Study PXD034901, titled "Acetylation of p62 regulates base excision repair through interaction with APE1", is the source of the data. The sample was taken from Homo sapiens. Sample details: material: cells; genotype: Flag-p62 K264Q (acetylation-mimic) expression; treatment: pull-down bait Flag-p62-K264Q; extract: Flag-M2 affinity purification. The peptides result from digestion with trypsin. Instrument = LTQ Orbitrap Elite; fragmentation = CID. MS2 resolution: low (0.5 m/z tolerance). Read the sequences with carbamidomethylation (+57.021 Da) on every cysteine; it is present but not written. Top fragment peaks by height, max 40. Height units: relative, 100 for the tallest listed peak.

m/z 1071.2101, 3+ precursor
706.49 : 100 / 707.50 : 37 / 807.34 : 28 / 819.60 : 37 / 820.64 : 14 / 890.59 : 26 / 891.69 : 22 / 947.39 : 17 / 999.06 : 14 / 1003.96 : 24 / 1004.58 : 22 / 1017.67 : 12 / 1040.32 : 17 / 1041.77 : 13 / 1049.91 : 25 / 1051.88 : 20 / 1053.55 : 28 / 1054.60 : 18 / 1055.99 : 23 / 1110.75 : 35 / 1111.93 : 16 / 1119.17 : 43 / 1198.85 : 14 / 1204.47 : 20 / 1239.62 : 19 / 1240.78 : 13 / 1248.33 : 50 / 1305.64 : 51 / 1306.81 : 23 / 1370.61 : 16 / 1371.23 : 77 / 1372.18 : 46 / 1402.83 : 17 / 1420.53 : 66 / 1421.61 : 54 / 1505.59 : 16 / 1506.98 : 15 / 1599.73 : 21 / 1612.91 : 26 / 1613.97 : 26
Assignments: y6 at 706.49 | y6 iso1 at 707.50 | y7 at 819.60 | y7 iso1 at 820.64 | y8 at 890.59 | y26(3+) at 947.39 | y28(3+) at 1003.96 | y18(2+) at 1040.32 | b20(2+) at 1051.88 | y9 at 1053.55 | y9 iso1 at 1054.60 | y10 at 1110.75 | y10 iso1 at 1111.93 | y22(2+) at 1204.47 | y11 at 1239.62 | y11 iso1 at 1240.78 | y24(2+) at 1305.64 | y25(2+) or b26(2+) at 1370.61 | y12 at 1402.83 | y26(2+) at 1420.53 | y28(2+) at 1505.59 | b16 at 1599.73 | y14 at 1612.91 | y14 iso1 at 1613.97
Peptide call: TTGIVMDSGDGVTHT(+27.99)VPIYEGYALPHAILR (40%); alternatively TTGIVMDSGDGVT(+27.99)HTVPIYEGYALPHAILR (40%); alternatively TTGIVMDS(+27.99)GDGVTHTVPIYEGYALPHAILR (5%)
Measured neutral mass: 3210.608 Da